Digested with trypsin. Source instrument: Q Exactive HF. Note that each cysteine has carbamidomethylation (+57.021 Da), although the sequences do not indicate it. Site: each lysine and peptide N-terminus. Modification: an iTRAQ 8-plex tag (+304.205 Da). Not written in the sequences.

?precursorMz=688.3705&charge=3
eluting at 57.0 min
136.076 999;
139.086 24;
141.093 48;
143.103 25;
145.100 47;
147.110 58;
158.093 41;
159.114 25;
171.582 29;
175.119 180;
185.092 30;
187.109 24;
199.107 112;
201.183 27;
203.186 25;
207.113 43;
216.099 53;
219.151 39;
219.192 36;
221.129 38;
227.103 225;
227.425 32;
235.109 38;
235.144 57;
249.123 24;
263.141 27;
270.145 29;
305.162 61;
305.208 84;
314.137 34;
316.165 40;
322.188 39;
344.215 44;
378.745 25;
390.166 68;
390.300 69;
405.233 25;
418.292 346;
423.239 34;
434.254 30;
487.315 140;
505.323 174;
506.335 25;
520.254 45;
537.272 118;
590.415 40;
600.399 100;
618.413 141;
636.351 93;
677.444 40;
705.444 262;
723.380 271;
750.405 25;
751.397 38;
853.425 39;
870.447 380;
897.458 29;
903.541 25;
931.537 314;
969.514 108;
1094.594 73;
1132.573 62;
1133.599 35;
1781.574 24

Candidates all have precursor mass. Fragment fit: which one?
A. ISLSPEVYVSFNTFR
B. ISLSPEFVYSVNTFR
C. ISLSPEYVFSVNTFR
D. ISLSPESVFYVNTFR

C, i.e. ISLSPEYVFSVNTFR. Matched b and y ions: 11 for A, 12 for B, 15 for C and 11 for D.

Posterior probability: 99%
Assignments: 175.119 is y1 | 322.188 is y2 | 423.239 is y3 | 537.272 is y4 | 636.351 is y5 | 723.380 is y6 | 870.447 is y7 | 969.514 is y8 | 1132.573 is y9 | 418.292 is b1 | 505.323 is b2 | 618.413 is b3 | 705.444 is b4 | 931.537 is b6 | 1094.594 is b7 | 158.093 is y1-17 | 305.162 is y2-17 | 520.254 is y4-17 | 853.425 is y7-17 | 487.315 is b2-18 | 600.399 is b3-18 | 390.300 is a1 | 590.415 is a3 | 677.444 is a4 | 903.541 is a6 | 159.114 is internal SV-28 | 185.092 is internal SP | 187.109 is internal SV | 199.107 is internal PE-28 | 207.113 is internal FS-28 | 216.099 is internal NT | 221.129 is internal TF-28 | 227.103 is internal PE | 235.109 is internal FS | 235.144 is internal YV-28 | 249.123 is internal TF | 263.141 is internal YV | 314.137 is internal SPE | 390.166 is internal PEY | 136.076 is Y immonium